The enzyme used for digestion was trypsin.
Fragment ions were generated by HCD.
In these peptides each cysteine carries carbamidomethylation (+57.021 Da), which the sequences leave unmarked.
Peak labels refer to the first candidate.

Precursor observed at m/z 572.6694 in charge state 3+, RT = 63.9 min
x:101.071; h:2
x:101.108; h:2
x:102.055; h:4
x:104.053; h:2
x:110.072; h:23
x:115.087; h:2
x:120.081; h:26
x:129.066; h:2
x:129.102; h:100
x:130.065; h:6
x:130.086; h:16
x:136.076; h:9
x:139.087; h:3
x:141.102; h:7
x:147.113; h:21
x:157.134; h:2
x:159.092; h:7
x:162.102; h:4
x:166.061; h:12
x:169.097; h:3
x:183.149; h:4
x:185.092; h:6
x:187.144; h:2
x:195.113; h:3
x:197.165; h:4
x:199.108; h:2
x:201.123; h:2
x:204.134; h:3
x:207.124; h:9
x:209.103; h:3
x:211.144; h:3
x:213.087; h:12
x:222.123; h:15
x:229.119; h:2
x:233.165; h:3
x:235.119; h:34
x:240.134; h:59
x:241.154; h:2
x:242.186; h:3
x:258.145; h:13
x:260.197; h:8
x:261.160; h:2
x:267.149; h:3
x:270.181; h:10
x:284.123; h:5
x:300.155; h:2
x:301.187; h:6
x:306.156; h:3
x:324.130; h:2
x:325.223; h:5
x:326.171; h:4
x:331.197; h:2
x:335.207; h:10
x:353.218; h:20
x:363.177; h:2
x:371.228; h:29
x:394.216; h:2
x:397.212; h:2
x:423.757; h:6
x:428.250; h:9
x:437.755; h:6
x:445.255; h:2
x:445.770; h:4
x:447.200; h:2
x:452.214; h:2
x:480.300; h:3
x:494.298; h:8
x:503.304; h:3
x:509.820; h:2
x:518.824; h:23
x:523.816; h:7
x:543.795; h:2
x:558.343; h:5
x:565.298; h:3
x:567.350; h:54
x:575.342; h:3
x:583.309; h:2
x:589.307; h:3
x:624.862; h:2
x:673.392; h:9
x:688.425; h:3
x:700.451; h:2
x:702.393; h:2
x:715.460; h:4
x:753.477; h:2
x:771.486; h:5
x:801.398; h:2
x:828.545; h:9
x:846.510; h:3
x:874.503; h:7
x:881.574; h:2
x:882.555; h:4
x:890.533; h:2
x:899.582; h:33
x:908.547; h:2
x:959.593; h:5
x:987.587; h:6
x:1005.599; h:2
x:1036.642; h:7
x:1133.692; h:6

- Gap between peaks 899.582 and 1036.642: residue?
  The observed gap, 137.060, agrees with the residue mass of histidine (H), 137.059.

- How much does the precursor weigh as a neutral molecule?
  Subtract 1.00728 from the m/z and multiply the result by 3: 1714.986 Da.

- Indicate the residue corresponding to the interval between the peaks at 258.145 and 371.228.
  The peaks are 113.083 apart, matching leucine or isoleucine (L/I) with residue mass 113.084.

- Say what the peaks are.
  y1-H2O+ (129.10); b2-H2O+ (240.13); y9++ (567.35); int. PH (235.12); y7+ (899.58); b3+ (371.23); H immonium (110.07); y8++ (518.82); y1+ (147.11); b3-H2O+ (353.22); y1-NH3+ (130.09); b2+ (258.15); int. PD (213.09); y6+ (828.55); y11++ (673.39); int. PH-CO (207.12); y2+ (260.20); y8+ (1036.64); W immonium (159.09); y9+ (1133.69); int. PD-CO (185.09); a1+ (102.06); int. IPD (326.17); y5+ (715.46); y7-NH3+ (882.56); int. IP-CO (183.15); int. PHALRL (688.43); int. PHA (306.16); int. HA (209.10); int. PHALR (575.34); b5-H2O+ (565.30); y2-H2O+ (242.19); int. IP (211.14); b5+ (583.31); int. PDPH (447.20); K immonium (101.11); y10++ (624.86)

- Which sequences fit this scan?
  EKIPDPHALRLWLK
Assignment confidence: confident, 99%

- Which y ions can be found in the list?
  y1, y2, y5, y6, y7, y8, y9, y10 and y11.